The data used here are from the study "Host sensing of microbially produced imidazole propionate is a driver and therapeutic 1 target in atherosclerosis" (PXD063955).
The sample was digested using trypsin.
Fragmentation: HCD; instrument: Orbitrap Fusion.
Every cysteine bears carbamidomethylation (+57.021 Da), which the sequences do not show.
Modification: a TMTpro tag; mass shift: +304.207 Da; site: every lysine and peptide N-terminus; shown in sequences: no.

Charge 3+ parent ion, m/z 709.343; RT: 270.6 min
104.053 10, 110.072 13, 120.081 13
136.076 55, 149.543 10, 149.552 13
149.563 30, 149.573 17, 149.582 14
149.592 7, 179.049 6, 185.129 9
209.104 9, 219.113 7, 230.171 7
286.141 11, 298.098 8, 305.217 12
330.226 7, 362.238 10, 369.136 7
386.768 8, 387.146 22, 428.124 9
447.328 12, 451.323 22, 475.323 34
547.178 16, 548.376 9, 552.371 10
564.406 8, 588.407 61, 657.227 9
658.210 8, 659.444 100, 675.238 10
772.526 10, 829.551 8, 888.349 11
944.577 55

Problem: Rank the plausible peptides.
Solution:
#1 GLLALGDYMNVQCHAC	0.99

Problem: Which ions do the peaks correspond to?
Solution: 104.05 imm. M; 110.07 imm. H; 136.08 imm. Y; 179.05 y1; 185.13 internal LA; 209.10 internal HA; 286.14 internal LGD; 298.10 internal CH; 305.22 intact tag; 362.24 b1; 369.14 y3-H2O; 387.15 y3; 447.33 a2; 475.32 b2; 547.18 y4; 588.41 b3; 658.21 y5-NH3; 659.44 b4; 675.24 y5; 772.53 b5; 829.55 b6; 888.35 y7; 944.58 b7

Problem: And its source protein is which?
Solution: Eukaryotic initiation factor 4A-III (Eif4a3, Q91VC3), residues 125 to 140 (shared; other genes: 2).